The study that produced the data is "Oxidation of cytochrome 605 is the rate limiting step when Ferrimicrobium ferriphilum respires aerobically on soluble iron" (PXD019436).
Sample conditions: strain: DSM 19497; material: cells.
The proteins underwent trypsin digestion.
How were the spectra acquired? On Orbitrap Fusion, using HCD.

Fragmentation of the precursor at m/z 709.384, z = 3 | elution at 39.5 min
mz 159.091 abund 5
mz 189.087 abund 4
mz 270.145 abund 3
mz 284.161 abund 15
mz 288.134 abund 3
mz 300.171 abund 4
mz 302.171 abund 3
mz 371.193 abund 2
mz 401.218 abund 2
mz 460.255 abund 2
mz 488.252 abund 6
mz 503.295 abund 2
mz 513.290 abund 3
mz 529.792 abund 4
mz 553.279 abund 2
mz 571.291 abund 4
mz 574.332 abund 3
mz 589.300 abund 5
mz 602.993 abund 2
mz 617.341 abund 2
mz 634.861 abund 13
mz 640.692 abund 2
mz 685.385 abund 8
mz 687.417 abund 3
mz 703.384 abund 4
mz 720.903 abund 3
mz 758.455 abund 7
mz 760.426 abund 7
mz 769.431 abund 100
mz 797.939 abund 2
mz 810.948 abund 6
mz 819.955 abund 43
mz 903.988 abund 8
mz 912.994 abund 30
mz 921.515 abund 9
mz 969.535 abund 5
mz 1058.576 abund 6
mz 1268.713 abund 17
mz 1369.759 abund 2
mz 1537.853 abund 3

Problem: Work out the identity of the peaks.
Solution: 503.295 = y(5), 574.332 = y(6) +A, 687.417 = y(7) +L, 758.455 = y(8) +A, 921.515 = y(9) +Y, 1058.576 = y(10) +H, 529.792 = y(10)^2+, 1268.713 = y(12) +PL, 634.861 = y(12)^2+, 1369.759 = y(13) +T, 685.385 = y(13)^2+, 720.903 = y(14)^2+ +A, 1537.853 = y(15) +P, 769.431 = y(15)^2+, 819.955 = y(16)^2+ +T, 912.994 = y(17)^2+ +W, 969.535 = y(18)^2+ +I, 189.087 = b(2) +ST, 302.171 = b(3) +I, 488.252 = b(4) +W, 589.300 = b(5) +T, 760.426 = y(15)-H2O^2+, 810.948 = y(16)-H2O^2+, 903.988 = y(17)-H2O^2+, 284.161 = b(3)-H2O, 571.291 = b(5)-H2O, 460.255 = a(4), 703.384 = p-H2O^3+, 270.145 = internal TPA, 288.134 = internal WT, 300.171 = internal IW, 371.193 = internal TPAT, 401.218 = internal TIW, 617.341 = internal PATPLH, 159.091 = immonium W

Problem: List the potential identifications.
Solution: STIWTPATPLHYALATGGLR (confidence 99%)

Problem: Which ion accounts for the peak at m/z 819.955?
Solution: It is y(16)^2+ at m/z 819.955: the last 16 residues (TPATPLHYALATGGLR), charge 2+.

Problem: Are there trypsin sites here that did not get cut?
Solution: Missed cleavages: none.

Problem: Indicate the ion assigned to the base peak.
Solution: The peak at m/z 769.431 is assigned to y(15)^2+, which represents the last 15 residues (PATPLHYALATGGLR), charge 2+.

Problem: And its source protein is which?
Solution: Ycf48-like protein (FEAC_23920, A0A0D8FUA9), residues 267 to 286.